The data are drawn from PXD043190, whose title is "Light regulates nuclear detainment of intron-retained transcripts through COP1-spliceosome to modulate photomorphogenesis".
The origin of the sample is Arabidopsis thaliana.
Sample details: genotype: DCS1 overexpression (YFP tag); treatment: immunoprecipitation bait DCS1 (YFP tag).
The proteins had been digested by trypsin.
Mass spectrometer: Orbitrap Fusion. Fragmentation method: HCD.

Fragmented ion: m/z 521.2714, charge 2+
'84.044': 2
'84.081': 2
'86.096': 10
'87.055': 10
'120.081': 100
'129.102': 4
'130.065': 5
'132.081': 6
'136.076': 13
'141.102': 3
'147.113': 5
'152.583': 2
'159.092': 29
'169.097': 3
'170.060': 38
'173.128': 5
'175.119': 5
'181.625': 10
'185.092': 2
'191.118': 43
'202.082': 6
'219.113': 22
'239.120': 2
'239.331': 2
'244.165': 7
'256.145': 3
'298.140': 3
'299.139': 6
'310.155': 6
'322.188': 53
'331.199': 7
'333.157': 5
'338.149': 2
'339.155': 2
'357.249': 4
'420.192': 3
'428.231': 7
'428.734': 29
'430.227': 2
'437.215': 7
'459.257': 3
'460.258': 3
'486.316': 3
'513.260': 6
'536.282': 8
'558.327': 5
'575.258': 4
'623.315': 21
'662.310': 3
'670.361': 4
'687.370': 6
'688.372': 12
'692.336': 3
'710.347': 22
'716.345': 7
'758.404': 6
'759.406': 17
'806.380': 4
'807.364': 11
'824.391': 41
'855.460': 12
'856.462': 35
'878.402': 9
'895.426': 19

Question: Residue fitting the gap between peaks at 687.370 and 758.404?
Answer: Gap 71.034: alanine (A), residue mass 71.037.

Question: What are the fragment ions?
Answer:
- y(1), 147.113
- y(2), 244.165
- y(3), 331.199
- y(4), 459.257
- y(5), 558.327
- y(6), 687.370
- y(7), 758.404
- y(8), 855.460
- y(8)++, 428.231
- b(8), 895.426
- y(1)-H2O, 129.102
- b(8)-NH3, 878.402
- a(2), 256.145
- immonium E-H2O, 84.044
- immonium K-NH3, 84.081
- immonium W, 159.092

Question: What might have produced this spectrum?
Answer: WPAEVQSPK 99%

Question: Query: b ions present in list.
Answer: b8.

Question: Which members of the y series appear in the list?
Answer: y1, y2, y3, y4, y5, y6, y7 and y8.

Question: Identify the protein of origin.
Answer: (thale cress) hypothetical protein (AXX17_At3g04570, A0A384LLQ1), residues 363 to 371; it is shared, with other genes numbering 2.